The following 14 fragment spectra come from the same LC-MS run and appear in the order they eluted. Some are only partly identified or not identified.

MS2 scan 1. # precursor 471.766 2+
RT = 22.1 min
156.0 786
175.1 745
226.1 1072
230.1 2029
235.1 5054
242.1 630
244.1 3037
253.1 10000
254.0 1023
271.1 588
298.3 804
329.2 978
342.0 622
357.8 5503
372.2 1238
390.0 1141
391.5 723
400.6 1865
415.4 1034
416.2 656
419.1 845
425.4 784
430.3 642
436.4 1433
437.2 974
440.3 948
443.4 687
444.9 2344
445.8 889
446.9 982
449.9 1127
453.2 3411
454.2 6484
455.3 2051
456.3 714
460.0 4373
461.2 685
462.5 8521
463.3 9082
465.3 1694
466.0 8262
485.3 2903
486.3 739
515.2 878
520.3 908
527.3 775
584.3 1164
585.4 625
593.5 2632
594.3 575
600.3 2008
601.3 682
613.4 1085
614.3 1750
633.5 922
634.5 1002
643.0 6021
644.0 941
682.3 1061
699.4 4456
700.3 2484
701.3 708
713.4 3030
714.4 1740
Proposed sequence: TQVVVGDPK - 99%
PTMs: none
Precursor neutral mass: 941.517 Da
Order not shown by the fragments: T1-Q2, P8-K9
Ions assigned:
- 244.1: y2
- 515.2: y5
- 614.3: y6
- 713.4: y7
- 230.1: b2
- 329.2: b3
- 527.3: b5
- 584.3: b6
- 699.4: b7
- 682.3: b7-NH3
- 462.5: p-H2O++
- 700.3: b7 isotope
- 714.4: y7 isotope

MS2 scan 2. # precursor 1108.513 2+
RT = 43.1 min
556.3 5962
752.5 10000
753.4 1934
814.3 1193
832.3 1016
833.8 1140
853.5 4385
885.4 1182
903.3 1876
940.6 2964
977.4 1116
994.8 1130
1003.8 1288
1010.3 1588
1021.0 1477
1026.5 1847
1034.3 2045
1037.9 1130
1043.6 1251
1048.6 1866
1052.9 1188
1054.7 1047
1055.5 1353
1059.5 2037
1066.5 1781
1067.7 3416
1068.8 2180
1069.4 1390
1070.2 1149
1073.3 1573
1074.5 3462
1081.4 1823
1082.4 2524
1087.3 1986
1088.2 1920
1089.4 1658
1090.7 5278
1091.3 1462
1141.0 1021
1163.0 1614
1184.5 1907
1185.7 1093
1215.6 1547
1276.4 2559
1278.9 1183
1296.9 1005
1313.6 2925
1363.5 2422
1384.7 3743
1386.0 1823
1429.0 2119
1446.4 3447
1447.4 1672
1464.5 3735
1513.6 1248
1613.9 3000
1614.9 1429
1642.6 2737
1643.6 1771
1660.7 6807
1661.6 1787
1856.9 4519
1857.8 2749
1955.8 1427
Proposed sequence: SDEAAETQAEDESTPVPVVNK - 99%
PTMs: none
Precursor neutral mass: 2215.011 Da
Order not shown by the fragments: S1-E6, T7-Q8, D11-E12, P15-V16, P17-V18, N20-K21
Ions assigned:
- 556.3: y5
- 752.5: y7
- 853.5: y8
- 940.6: y9
- 1184.5: y11
- 1313.6: y12
- 1384.7: y13
- 1613.9: y15
- 832.3: b8
- 903.3: b9
- 1276.4: b12
- 1363.5: b13
- 1464.5: b14
- 1660.7: b16
- 1856.9: b18
- 1955.8: b19
- 814.3: b8-H2O
- 885.4: b9-H2O
- 1642.6: b16-H2O
- 753.4: y7 isotope
- 1185.7: y11 isotope
- 1614.9: y15 isotope
- 1643.6: b16-H2O isotope
- 1661.6: b16 isotope
- 1857.8: b18 isotope

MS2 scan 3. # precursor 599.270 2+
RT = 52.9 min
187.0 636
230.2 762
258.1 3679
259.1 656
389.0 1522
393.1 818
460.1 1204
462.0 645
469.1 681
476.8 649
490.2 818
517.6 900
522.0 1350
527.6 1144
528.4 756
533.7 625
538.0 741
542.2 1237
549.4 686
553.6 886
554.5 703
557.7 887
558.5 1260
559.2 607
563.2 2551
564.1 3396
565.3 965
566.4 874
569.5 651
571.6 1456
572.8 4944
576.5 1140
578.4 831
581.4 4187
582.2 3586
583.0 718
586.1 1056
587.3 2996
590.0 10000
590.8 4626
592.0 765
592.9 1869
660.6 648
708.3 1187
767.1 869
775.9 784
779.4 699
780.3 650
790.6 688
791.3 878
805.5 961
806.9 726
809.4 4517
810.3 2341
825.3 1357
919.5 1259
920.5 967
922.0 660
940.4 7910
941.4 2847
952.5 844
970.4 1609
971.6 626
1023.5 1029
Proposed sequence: AWMTDAEFAR - 99%
PTMs: none
Precursor neutral mass: 1196.525 Da
Order not shown by the fragments: D5-A6
Ions assigned:
- 393.1: y3
- 522.0: y4
- 708.3: y6
- 809.4: y7
- 940.4: y8
- 564.1: y9++
- 258.1: b2
- 389.0: b3
- 490.2: b4
- 952.5: b8
- 1023.5: b9
- 791.3: y7-H2O
- 587.3: b5-H2O
- 230.2: a2
- 590.0: p-H2O++
- 810.3: y7 isotope
- 941.4: y8 isotope

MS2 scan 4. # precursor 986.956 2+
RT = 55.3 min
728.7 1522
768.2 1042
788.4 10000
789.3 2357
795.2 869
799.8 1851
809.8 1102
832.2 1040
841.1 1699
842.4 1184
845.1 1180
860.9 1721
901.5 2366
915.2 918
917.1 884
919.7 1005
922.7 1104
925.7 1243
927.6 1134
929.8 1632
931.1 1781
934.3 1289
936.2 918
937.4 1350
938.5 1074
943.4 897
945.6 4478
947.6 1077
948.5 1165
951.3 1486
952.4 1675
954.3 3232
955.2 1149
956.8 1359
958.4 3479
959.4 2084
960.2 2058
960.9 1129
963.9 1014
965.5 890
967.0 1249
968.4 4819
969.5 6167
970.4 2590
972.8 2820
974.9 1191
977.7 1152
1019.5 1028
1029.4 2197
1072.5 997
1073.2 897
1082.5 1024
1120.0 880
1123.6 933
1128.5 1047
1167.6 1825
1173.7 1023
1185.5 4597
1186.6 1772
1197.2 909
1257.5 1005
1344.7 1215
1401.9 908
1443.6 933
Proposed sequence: GNPTC[Carbamidomethyl]VTDVAGLPC[Carbamidomethyl]PVC[Carbamidomethyl]R - 90%
PTMs: carbamidomethylation on C5, carbamidomethylation on C14 and carbamidomethylation on C17
Precursor neutral mass: 1971.897 Da
Order not shown by the fragments: G1-C5, V6-D8, P13-R18
Ions assigned:
- 788.4: y6
- 958.4: y8
- 1029.4: y9
- 1128.5: y10
- 1443.6: y13
- 1072.5: b11
- 1185.5: b12
- 901.5: y7 or y16++
- 789.3: y6 isotope
- 959.4: y8 isotope
- 1186.6: b12 isotope

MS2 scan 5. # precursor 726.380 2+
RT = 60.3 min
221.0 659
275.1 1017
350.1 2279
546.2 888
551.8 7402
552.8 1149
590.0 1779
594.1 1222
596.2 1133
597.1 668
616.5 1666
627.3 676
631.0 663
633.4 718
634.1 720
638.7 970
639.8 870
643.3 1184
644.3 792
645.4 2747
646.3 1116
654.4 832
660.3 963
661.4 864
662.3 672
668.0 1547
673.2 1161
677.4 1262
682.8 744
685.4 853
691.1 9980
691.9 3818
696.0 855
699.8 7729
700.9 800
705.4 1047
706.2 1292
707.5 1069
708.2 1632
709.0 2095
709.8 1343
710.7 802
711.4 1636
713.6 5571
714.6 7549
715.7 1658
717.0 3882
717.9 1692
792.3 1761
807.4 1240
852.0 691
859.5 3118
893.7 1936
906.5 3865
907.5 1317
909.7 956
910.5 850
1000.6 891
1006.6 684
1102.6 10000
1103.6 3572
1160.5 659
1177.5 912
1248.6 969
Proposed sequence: YGEPVNFGTLVAGK - 99%
PTMs: none
Precursor neutral mass: 1450.745 Da
Order not shown by the fragments: Y1-G2, P4-V5, G8-V11, G13-K14
Ions assigned:
- 275.1: y3
- 645.4: y7
- 792.3: y8
- 906.5: y9
- 1102.6: y11
- 551.8: y11++
- 616.5: y12++
- 221.0: b2
- 350.1: b3
- 546.2: b5
- 660.3: b6
- 807.4: b7
- 1177.5: b11
- 1248.6: b12
- 627.3: y7-H2O
- 643.3: b6-NH3
- 1160.5: b11-NH3
- 717.0: p-H2O++
- 646.3: y7 isotope
- 907.5: y9 isotope
- 1103.6: y11 isotope

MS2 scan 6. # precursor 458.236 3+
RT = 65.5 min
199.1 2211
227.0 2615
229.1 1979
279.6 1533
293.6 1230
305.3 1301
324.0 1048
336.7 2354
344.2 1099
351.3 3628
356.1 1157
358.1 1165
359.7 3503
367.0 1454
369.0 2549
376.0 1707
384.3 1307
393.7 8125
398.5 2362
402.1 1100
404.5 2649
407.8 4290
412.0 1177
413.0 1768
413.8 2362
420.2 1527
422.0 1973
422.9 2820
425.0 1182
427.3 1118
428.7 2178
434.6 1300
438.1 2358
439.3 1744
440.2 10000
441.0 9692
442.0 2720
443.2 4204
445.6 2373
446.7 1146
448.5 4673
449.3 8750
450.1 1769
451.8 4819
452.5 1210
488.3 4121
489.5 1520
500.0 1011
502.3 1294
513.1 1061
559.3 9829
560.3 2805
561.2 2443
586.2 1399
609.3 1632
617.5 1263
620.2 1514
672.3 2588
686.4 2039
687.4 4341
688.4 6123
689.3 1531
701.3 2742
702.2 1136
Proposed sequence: SMHMVDIADLIK - 90%
PTMs: none
Precursor neutral mass: 1371.686 Da
Order not shown by the fragments: S1-H3, M4-V5, D9-K12
Ions assigned:
- 488.3: y4
- 559.3: y5
- 672.3: y6
- 336.7: y6++
- 356.1: b3
- 586.2: b5
- 701.3: b6
- 351.3: b6++
- 407.8: b7++
- 443.2: b8++
- 452.5: p-H2O+++
- 489.5: y4 isotope
- 560.3: y5 isotope
- 702.2: b6 isotope

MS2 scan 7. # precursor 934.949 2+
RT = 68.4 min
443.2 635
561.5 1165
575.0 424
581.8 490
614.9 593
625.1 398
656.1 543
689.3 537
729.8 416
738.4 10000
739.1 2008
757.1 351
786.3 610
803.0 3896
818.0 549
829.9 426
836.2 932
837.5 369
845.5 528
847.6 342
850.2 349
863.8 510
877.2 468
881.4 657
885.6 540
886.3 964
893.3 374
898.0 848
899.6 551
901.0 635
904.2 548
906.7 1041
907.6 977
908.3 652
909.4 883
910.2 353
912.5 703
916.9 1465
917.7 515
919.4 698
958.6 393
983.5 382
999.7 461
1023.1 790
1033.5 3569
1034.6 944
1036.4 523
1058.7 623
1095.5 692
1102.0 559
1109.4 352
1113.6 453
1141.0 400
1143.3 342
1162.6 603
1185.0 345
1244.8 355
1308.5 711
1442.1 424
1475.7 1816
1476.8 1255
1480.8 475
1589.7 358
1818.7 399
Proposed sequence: TYEPSEEPFDISLVSR - 90%
PTMs: none
Precursor neutral mass: 1867.883 Da
Order not shown by the fragments: T1-Y2, P4-E6, P8-I11, S12-R16
Ions assigned:
- 1033.5: y9
- 1162.6: y10
- 581.8: y10++
- 1475.7: y13
- 738.4: y13++
- 803.0: y14++
- 836.2: b7
- 1308.5: b11
- 919.4: y8-NH3
- 689.3: b6-H2O
- 1589.7: b14-H2O
- 1034.6: y9 isotope
- 1476.8: y13 isotope

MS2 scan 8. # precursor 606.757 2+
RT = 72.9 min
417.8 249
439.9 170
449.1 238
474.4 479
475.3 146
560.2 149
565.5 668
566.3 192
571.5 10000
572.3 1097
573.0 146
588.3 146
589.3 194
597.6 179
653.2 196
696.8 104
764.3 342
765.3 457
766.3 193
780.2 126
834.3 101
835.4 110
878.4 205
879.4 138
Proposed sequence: FDPAEGFSLDD - 60%
Precursor neutral mass: 1211.499 Da
Ions assigned:
- 449.1: y4

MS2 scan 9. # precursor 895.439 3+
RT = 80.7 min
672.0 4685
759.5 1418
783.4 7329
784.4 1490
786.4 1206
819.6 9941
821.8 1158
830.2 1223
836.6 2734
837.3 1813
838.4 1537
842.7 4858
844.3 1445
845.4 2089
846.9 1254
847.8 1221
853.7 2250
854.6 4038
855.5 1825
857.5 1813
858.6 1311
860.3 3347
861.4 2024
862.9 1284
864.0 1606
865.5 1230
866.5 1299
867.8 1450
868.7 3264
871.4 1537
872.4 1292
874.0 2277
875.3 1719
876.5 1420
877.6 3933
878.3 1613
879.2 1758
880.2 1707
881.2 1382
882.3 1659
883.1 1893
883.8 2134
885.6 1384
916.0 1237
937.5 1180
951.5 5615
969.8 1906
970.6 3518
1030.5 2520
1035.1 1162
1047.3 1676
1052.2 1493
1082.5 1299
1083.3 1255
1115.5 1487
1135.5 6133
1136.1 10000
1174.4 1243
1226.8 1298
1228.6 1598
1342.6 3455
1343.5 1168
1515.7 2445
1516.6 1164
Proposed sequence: IDWPAYPHYQAPEDFAPIILDGR - 90%
PTMs: none
Precursor neutral mass: 2683.295 Da
Order not shown by the fragments: I1-D2, P4-Y6, P7-D14, P17-R23
Ions assigned:
- 783.4: y7
- 854.6: y8
- 969.8: y17++
- 1135.5: y20++
- 819.6: y21+++
- 842.7: b14++
- 916.0: b15++
- 951.5: b16++
- 672.0: y12++ or b11++
- 1228.6: y21++ or y11-NH3
- 1342.6: y12 or b11
- 784.4: y7 isotope
- 855.5: y8 isotope

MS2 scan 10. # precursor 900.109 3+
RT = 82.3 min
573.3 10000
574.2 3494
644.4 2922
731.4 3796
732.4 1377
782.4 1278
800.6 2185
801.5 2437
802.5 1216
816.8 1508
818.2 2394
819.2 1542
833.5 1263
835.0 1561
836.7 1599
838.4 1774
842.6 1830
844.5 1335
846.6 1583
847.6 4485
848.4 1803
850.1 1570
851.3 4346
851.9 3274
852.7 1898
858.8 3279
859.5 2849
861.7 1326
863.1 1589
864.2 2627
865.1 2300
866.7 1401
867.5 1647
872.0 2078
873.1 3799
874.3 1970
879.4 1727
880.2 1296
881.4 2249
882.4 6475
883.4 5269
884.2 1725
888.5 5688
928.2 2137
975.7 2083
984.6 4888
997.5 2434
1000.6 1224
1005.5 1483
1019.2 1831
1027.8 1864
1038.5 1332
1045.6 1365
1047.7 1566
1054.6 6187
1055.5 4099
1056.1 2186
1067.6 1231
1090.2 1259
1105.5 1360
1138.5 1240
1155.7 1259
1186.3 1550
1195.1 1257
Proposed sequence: SITSTVFFNPGPDDGYVGISAPFPGR - 90%
PTMs: none
Precursor neutral mass: 2697.305 Da
Order not shown by the fragments: S1-S4, V6-N9, P10-Y16, V17-G18, P22-R26
Ions assigned:
- 573.3: y5
- 644.4: y6
- 731.4: y7
- 844.5: y8
- 1000.6: y10
- 851.3: y17++
- 1105.5: y21++
- 1155.7: y22++
- 997.5: b9
- 850.1: b16++
- 928.2: b18++
- 984.6: b19++
- 1054.6: b21-H2O++
- 574.2: y5 isotope
- 732.4: y7 isotope

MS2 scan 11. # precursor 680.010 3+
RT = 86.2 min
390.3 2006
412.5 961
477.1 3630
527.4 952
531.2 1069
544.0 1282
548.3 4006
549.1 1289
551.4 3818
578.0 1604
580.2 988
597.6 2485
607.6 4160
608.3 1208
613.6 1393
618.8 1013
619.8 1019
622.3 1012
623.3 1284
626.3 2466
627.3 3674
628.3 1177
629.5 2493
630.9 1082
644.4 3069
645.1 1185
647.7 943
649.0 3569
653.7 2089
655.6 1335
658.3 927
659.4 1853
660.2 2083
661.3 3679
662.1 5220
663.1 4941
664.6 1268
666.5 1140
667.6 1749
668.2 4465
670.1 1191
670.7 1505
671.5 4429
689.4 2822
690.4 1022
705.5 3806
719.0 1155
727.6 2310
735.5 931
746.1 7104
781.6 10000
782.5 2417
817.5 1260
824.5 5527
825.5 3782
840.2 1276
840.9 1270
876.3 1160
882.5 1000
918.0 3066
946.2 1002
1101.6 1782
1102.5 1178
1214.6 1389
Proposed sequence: LGETQDIAMAALYLASDAGK - 90%
PTMs: none
Precursor neutral mass: 2037.008 Da
Order not shown by the fragments: L1-D6, I7-A11, G19-K20
Ions assigned:
- 390.3: y4
- 477.1: y5
- 548.3: y6
- 661.3: y7
- 824.5: y8
- 644.4: b6
- 1101.6: b11
- 551.4: b11++
- 1214.6: b12
- 607.6: b12++
- 746.1: b14++
- 781.6: b15++
- 882.5: b17++
- 918.0: b18++
- 626.3: b6-H2O
- 627.3: b6-NH3
- 549.1: y6 isotope
- 628.3: b6-NH3 isotope
- 825.5: y8 isotope
- 1102.5: b11 isotope

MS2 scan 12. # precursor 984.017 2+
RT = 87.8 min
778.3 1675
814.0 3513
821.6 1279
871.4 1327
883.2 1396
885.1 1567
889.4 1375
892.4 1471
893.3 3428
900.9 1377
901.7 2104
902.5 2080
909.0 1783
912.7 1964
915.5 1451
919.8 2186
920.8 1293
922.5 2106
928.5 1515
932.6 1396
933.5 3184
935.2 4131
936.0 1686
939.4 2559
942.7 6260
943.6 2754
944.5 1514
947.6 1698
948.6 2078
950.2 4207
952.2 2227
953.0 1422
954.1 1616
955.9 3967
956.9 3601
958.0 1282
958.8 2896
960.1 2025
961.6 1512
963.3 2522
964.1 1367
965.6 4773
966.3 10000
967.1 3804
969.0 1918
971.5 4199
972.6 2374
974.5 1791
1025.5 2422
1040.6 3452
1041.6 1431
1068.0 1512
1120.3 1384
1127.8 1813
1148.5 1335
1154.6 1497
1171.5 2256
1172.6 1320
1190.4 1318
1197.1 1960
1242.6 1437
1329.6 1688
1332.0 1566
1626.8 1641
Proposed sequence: LLNPISSAMFDQFVSIGK - 90%
PTMs: none
Precursor neutral mass: 1966.019 Da
Order not shown by the fragments: L1-N3, P4-S6, D11-K18
Ions assigned:
- 893.3: y8
- 1040.6: y9
- 1171.5: y10
- 1242.6: y11
- 1329.6: y12
- 1626.8: y15
- 814.0: y15++
- 778.3: y7 or b8-H2O
- 1041.6: y9 isotope
- 1172.6: y10 isotope

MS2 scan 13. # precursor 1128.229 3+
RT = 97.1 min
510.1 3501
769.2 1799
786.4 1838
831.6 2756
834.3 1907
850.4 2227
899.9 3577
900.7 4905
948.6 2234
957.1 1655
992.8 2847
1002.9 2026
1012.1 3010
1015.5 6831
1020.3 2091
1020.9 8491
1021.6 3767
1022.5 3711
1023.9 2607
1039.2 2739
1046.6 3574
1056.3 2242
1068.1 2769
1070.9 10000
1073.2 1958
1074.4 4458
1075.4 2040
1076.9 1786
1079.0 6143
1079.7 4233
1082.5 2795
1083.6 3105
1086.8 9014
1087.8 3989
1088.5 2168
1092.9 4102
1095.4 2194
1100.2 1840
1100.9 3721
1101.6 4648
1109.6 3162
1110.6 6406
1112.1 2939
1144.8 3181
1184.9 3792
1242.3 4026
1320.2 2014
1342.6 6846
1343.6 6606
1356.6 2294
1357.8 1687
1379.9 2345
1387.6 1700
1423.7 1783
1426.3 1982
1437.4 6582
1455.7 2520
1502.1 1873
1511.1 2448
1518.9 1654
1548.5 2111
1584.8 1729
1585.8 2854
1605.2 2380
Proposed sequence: LYIVDQHDNLMPFLVDINNLDGSFVYATR - 90%
PTMs: none
Precursor neutral mass: 3381.665 Da
Order not shown by the fragments: L1-L10, P12-L14, D16-I17, N19-L20, D21-F24, A27-T28
Ions assigned:
- 510.1: y4
- 1015.5: y9
- 1356.6: y12
- 1584.8: y14
- 1020.9: y18++
- 1086.8: y19++
- 1342.6: b11
- 850.4: b14++
- 899.9: b15++
- 1070.9: b18++
- 1184.9: b20++
- 1387.6: b24++
- 1437.4: b25++
- 1518.9: b26++
- 1605.2: b28++
- 948.6: b16-H2O++
- 1242.3: b21++ or y11
- 1343.6: b11 isotope
- 1357.8: y12 isotope

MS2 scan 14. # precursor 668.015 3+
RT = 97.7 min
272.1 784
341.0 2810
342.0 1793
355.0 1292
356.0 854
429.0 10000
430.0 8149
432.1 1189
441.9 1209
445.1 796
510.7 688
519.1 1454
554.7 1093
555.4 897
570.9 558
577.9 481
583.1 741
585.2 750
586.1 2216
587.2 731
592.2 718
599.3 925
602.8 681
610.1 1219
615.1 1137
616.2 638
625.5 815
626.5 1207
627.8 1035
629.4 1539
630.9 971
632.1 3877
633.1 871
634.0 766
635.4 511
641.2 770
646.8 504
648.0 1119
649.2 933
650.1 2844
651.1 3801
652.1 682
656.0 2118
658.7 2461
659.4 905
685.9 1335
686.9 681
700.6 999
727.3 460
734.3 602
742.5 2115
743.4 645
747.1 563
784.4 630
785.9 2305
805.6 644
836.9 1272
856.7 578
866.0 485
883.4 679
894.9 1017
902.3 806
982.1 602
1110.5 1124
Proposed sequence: TLDPEDIVVQFIISC[Carbamidomethyl]PR - 90%
PTMs: carbamidomethylation on C15
Precursor neutral mass: 2001.023 Da
Order not shown by the fragments: T1-L2, P4-I7, P16-R17
Ions assigned:
- 272.1: y2
- 432.1: y3
- 519.1: y4
- 632.1: y5
- 510.7: y8++
- 610.1: y10++
- 836.9: y14++
- 894.9: y15++
- 784.4: b7
- 883.4: b8
- 1110.5: b10
- 629.4: b11++
- 685.9: b12++
- 742.5: b13++
- 785.9: b14++
- 866.0: b15++
- 727.3: y6-H2O
- 633.1: y5 isotope

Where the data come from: Cleavage enzyme: trypsin. Spectra were acquired by CID fragmentation. Fragment tolerance: 0.5 m/z.